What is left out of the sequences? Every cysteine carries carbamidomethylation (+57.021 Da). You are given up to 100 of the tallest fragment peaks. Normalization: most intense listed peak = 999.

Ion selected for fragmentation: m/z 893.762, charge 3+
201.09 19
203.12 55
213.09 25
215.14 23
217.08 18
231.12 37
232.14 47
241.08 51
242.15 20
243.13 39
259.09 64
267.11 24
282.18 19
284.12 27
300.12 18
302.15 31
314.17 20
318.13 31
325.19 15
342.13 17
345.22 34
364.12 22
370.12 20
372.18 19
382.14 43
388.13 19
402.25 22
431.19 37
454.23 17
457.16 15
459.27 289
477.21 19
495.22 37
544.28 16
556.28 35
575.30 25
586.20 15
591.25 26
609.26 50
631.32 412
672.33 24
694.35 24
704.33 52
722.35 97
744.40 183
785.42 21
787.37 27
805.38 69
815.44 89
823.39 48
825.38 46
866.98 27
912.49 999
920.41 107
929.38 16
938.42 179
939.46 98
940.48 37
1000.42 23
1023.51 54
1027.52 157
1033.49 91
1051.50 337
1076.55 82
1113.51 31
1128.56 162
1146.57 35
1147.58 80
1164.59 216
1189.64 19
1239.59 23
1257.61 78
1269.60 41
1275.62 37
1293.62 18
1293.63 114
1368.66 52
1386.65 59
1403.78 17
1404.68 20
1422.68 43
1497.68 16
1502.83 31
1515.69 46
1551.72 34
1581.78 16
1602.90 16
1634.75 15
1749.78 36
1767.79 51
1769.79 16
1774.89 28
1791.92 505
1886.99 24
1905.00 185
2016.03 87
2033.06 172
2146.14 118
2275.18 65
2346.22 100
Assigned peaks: 213.09 = int DP, 215.14 = int LT, 217.08 = int TD, 232.14 = y2, 241.08 = int EE-H2O, 242.15 = int ALG, 243.13 = int LE, 259.09 = int EE, 267.11 = b2, 282.18 = int PAL, 284.12 = int DPA, 345.22 = y3, 364.12 = b3-H2O, 370.12 = int EEE-H2O, 372.18 = int LEE, 382.14 = b3, 388.13 = int EEE, 402.25 = y4, 454.23 = int PALGN(deam), 459.27 = y5, 477.21 = b4-H2O, 495.22 = b4, 556.28 = y12-NH3++, 591.25 = b5-H2O, 609.26 = b5, 631.32 = y7, 704.33 = b6-H2O, 722.35 = b6, 744.40 = y8, 805.38 = b7-H2O, 815.44 = y9, 823.39 = b7, 912.49 = y10, 920.41 = b8-H2O, 938.42 = b8, 1023.51 = a9, 1027.52 = y11, 1033.49 = b9-H2O, 1051.50 = b9, 1128.56 = y12, 1146.57 = b10-H2O, 1164.59 = b10, 1239.59 = y13-H2O, 1257.61 = y13, 1275.62 = y24++, 1293.63 = b11, 1386.65 = y14, 1422.68 = b12, 1497.68 = y15-H2O, 1515.69 = y15, 1551.72 = b13, 1634.75 = b14-H2O, 1749.78 = b15-H2O, 1767.79 = b15
Match: EHDINLTDLLEEETDPALGN(deam)GGLGR
Confidence: highly likely, 95%
Formula: C112H179N31O45
Calculated monoisotopic mass: 2678.2671 Da
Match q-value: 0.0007
Order taken from the database: G19-N20, G24-R25

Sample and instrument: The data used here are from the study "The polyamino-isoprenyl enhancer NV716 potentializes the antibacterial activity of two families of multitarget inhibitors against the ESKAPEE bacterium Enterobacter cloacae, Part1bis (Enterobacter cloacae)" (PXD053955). Species of origin: Enterobacter cloacae. Experimental condition: strain: ATCC 23355; material: cell lysate; extract: streptavidin enrichment of click-labelled proteins. Digestion enzyme: trypsin. Acquisition was done on Q Exactive Plus. Note that fragments of known charge are reported as if singly charged.